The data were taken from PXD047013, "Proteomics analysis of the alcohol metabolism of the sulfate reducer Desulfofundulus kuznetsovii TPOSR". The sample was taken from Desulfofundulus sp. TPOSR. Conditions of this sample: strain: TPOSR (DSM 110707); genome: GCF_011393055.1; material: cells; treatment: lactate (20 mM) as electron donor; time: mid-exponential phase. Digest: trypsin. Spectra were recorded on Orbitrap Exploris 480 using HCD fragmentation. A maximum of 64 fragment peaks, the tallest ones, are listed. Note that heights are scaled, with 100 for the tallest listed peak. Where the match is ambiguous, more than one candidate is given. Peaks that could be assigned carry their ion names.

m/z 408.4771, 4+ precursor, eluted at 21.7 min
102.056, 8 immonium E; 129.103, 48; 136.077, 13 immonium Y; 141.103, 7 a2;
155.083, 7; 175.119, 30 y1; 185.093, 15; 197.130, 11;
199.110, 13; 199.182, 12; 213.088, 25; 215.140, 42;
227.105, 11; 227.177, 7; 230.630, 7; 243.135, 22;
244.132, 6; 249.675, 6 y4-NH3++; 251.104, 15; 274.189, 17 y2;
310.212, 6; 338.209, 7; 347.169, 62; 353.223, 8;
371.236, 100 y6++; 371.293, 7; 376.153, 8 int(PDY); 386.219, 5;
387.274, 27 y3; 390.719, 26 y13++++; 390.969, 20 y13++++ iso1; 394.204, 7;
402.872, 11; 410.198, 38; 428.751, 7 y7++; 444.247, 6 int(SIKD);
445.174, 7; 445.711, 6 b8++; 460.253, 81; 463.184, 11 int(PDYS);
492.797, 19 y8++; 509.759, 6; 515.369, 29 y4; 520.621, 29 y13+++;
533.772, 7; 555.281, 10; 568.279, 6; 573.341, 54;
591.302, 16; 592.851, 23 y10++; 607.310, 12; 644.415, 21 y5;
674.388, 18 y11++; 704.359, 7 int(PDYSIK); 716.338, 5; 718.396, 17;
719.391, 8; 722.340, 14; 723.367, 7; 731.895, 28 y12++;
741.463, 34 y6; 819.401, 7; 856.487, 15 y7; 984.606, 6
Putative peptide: APDYSIKDPEKLVR - 0.99
Modified residues: none | Calculated monoisotopic mass: 1629.8726 Da | Matched intensity: 44% | Backbone bonds with an ion: 12 of 13 | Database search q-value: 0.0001 | Source protein: Carbon monoxide dehydrogenase (SAMN02745219_00981, A0A1M6DNC7) | Location: 133-146 | Order taken from the database: S5-I6